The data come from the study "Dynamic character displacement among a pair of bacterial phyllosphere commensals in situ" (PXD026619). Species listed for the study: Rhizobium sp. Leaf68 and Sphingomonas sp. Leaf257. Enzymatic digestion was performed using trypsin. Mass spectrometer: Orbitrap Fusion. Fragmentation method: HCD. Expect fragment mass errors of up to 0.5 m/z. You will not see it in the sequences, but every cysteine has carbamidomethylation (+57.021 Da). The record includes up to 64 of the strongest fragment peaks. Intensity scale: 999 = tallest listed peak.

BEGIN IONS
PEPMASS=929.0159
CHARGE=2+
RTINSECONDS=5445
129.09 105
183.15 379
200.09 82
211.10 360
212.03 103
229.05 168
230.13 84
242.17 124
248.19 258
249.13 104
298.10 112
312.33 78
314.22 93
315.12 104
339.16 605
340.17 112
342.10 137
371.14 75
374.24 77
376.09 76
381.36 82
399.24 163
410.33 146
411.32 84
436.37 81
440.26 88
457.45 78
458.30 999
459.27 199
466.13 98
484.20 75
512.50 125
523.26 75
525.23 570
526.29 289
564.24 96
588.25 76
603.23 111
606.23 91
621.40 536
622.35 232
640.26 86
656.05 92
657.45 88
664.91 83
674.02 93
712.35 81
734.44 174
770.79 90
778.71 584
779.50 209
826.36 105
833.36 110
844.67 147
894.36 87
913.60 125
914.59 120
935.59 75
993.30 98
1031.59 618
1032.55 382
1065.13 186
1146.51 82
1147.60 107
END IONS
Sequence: IGMPLQADPTVIYPITK (99%)
Molecular formula: C86H141N19O24S
Calculated monoisotopic mass: 1856.0118 Da
Precursor error: +3.0 ppm
Matched intensity: 38%
Bond coverage: 8 of 16
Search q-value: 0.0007
Stretches of unproven order: I1-M3, L5-Q6, A7-D8, P9-V11, P14-I15, T16-K17
Peak identities: 458.30 y4, 1031.59 y9, 778.71 y14^2, 621.40 y5, 1032.55 y9 13C, 248.19 y2, 459.27 y4 13C, 734.44 y6, 399.24 b4, 826.36 b8, 129.09 y1-H2O, 640.26 b6, 371.14 a4, 484.20 a5